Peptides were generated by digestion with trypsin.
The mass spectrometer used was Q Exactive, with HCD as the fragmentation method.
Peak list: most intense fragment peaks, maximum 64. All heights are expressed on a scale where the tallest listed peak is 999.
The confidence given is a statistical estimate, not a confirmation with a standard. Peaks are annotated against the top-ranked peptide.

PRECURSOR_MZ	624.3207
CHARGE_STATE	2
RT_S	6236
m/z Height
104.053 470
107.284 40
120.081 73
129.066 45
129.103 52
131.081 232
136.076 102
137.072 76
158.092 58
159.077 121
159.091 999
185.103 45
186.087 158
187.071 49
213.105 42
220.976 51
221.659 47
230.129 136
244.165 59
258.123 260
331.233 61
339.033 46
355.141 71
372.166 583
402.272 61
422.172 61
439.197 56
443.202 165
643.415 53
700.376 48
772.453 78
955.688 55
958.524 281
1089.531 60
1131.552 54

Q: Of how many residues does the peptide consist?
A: 12 residues long.

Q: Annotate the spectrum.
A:
104.053: Imm-M
129.103: y1-H2O
131.081: a2
159.077: b2
331.233: y3
402.272: y4
643.415: y6
772.453: y7
958.524: y9

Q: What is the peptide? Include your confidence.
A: SAMGEEQIAALK (0.99)